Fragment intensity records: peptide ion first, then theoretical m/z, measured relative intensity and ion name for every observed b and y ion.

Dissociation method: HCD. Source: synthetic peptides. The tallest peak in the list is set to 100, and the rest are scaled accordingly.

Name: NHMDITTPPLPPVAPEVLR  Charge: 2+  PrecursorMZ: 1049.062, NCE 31
175.119  4 (y1)
252.109  44 (b2)
383.150  21 (b3)
387.271  2 (y3)
489.293  3 (y9²⁺)
498.177  35 (b4)
611.261  25 (b5)
613.367  8 (y5)
642.887  8 (y12²⁺)
684.404  4 (y6)
712.308  6 (b6)
813.356  14 (b7)
880.525  3 (y8)
977.578  33 (y9)
1090.662  2 (y10)
1120.546  4 (b10)
1187.715  11 (y11)
1284.767  100 (y12)
1385.815  14 (y13)
1486.863  19 (y14)
1599.947  5 (y15)
1714.974  5 (y16)
1846.014  5 (y17)

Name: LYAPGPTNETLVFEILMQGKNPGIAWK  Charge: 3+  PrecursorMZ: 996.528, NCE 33
147.113  29 (y1)
277.155  96 (b2)
333.192  45 (y2)
348.192  22 (b3)
404.229  42 (y3)
549.806  6 (y10²⁺)
574.335  5 (y5)
615.327  15 (y11²⁺)
671.388  100 (y6)
671.869  12 (y12²⁺)
785.430  31 (y7)
866.466  9 (y15²⁺)
913.525  5 (y8)
916.000  7 (y16²⁺)
970.547  51 (y9)
972.542  9 (y17²⁺)
1023.066  6 (y18²⁺)
1044.500  5 (b10)
1098.605  26 (y10)
1144.609  9 (y20²⁺)
1207.625  9 (b22²⁺)
1229.646  40 (y11)
1243.659  7 (y22²⁺)
1320.696  16 (y24²⁺)
1342.730  27 (y12)
1455.814  6 (y13)
1584.857  8 (y14)
1731.925  12 (y15)
1830.994  6 (y16)

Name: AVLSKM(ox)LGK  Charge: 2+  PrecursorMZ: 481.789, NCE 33
147.113  11 (y1)
171.113  74 (b2)
204.134  15 (y2)
284.197  8 (b3)
296.678  2 (y5²⁺)
317.218  11 (y3)
340.194  14 (y6²⁺)
371.229  3 (b4)
396.736  68 (y7²⁺)
446.270  19 (y8²⁺)
464.254  24 (y4)
499.324  2 (b5)
592.349  21 (y5)
646.359  8 (b6)
679.381  95 (y6)
792.465  100 (y7)
891.533  3 (y8)

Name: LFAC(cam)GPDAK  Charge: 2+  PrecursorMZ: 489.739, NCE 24
147.113  2 (y1)
218.150  8 (y2)
261.160  32 (b2)
324.145  1 (y6²⁺)
332.197  7 (b3)
359.663  3 (y7²⁺)
430.230  3 (y4)
433.197  10 (y8²⁺)
487.251  13 (y5)
492.228  1 (b4)
647.282  22 (y6)
718.319  100 (y7)
761.329  3 (b7)
865.387  20 (y8)

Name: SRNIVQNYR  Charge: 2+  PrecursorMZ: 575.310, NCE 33
175.119  100 (y1)
244.140  29 (b2)
338.182  10 (y2)
358.183  22 (b3)
452.225  16 (y3)
471.267  33 (b4)
570.336  43 (b5)
580.284  55 (y4)

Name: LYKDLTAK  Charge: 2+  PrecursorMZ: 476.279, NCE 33
147.113  71 (y1)
218.150  18 (y2)
277.155  8 (b2)
319.198  19 (y3)
338.205  10 (y6²⁺)
419.737  29 (y7²⁺)
432.282  21 (y4)
547.309  45 (y5)
675.404  100 (y6)
838.467  53 (y7)

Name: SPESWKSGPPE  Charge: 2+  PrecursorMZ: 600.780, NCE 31
185.092  60 (b2)
245.113  63 (y2)
314.135  54 (b3)
342.166  85 (y3)
557.264  73 (y10²⁺)
614.314  44 (y6)
800.394  34 (y7)
887.426  100 (y8)
1016.468  60 (y9)

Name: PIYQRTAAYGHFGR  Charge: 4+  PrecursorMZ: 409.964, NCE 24
175.119  2 (y1)
211.144  8 (b2)
232.140  6 (y2)
258.638  11 (y4²⁺)
287.148  6 (y5²⁺)
368.680  5 (y6²⁺)
379.209  28 (y3)
380.211  7 (b6²⁺)
404.198  3 (y7²⁺)
415.730  2 (b7²⁺)
420.216  3 (b11³⁺)
421.883  5 (y11³⁺)
451.248  3 (b8²⁺)
476.237  100 (y12³⁺)
490.241  1 (y9²⁺)
513.932  47 (y13³⁺)
516.268  5 (y4)
561.291  3 (b10²⁺)
568.291  2 (y10²⁺)
573.289  10 (y5)
632.321  8 (y11²⁺)
713.852  10 (y12²⁺)
736.353  5 (y6)
807.390  1 (y7)
901.489  2 (b8)

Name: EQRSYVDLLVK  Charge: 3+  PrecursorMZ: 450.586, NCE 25
147.113  11 (y1)
236.678  2 (y4²⁺)
246.181  17 (y2)
294.192  2 (y5²⁺)
332.656  3 (b5²⁺)
343.726  6 (y6²⁺)
359.265  17 (y3)
472.349  22 (y4)
501.242  4 (b4)
546.824  6 (y9²⁺)
587.376  100 (y5)
610.854  7 (y10²⁺)
664.305  17 (b5)
686.445  33 (y6)
763.373  2 (b6)
849.508  2 (y7)
878.400  4 (b7)
991.484  2 (b8)
1104.568  2 (b9)

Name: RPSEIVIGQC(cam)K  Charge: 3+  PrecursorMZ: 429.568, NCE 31
147.113  3 (y1)
254.161  4 (b2)
303.157  7 (y5²⁺)
307.143  43 (y2)
341.193  3 (b3)
435.202  5 (y3)
470.236  90 (b4)
492.223  87 (y4)
583.320  100 (b5)
605.308  66 (y5)
682.388  54 (b6)
704.376  11 (y6)

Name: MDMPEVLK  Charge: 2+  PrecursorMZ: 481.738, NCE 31
147.113  11 (y1)
247.075  76 (b2)
260.197  13 (y2)
293.184  5 (y5²⁺)
358.704  3 (y6²⁺)
359.265  15 (y3)
378.115  4 (b3)
488.308  6 (y4)
585.361  100 (y5)
716.401  61 (y6)
831.428  83 (y7)

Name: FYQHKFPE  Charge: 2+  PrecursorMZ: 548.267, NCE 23
245.113  100 (y2)
311.139  14 (b2)
392.182  14 (y3)
393.201  20 (y6²⁺)
426.214  6 (b6²⁺)
439.198  6 (b3)
474.740  42 (b7²⁺)
520.277  17 (y4)
576.257  8 (b4)
657.336  29 (y5)
704.352  18 (b5)
785.394  20 (y6)
851.420  73 (b6)

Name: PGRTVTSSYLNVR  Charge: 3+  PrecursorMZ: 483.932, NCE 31
155.081  2 (b2)
175.119  20 (y1)
206.619  3 (b4²⁺)
251.161  3 (y4²⁺)
256.153  9 (b5²⁺)
274.187  9 (y2)
306.677  18 (b6²⁺)
311.183  3 (b3)
332.692  7 (y5²⁺)
350.193  7 (b7²⁺)
388.230  65 (y3)
393.709  8 (b8²⁺)
412.230  4 (b4)
419.725  2 (y7²⁺)
501.314  100 (y4)
511.299  20 (b5)
570.306  3 (y10²⁺)
588.804  2 (b11²⁺)
612.346  12 (b6)
648.357  2 (y11²⁺)
664.378  52 (y5)
676.868  22 (y12²⁺)
699.378  16 (b7)
751.410  37 (y6)
786.410  27 (b8)
838.442  27 (y7)
939.489  4 (y8)
949.474  12 (b9)